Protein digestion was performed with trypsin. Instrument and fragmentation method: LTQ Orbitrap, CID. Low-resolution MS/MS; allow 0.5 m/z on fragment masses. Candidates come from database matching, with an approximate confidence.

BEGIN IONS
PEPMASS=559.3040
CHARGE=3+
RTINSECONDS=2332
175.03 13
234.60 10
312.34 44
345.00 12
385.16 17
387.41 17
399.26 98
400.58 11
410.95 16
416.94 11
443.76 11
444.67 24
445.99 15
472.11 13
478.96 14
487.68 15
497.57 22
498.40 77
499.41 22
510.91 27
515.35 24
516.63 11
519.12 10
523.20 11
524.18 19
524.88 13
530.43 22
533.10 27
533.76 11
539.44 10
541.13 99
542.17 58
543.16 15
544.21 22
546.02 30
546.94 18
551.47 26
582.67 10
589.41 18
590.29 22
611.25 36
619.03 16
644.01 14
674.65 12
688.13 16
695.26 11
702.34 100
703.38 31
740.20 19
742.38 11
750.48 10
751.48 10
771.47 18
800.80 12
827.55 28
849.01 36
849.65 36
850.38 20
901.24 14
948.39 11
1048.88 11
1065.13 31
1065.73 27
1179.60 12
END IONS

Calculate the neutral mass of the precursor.
1674.890 Da. Working: subtract the proton mass 1.00728 from the m/z, then multiply by 3.

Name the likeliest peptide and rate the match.
1) IREFGVFSELVSHR [0.99]

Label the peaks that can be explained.
175.03: y(1), 312.34: y(2), 399.26: y(3) or b(3), 487.68: y(8)++, 498.40: y(4), 499.41: y(4) isotope, 533.76: b(9)++, 590.29: b(10)++, 611.25: y(5), 702.34: b(6), 703.38: b(6) isotope, 827.55: y(7), 849.65: b(7), 1065.73: b(9)

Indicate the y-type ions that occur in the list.
y1, y2, y4, y5, y7 and y8.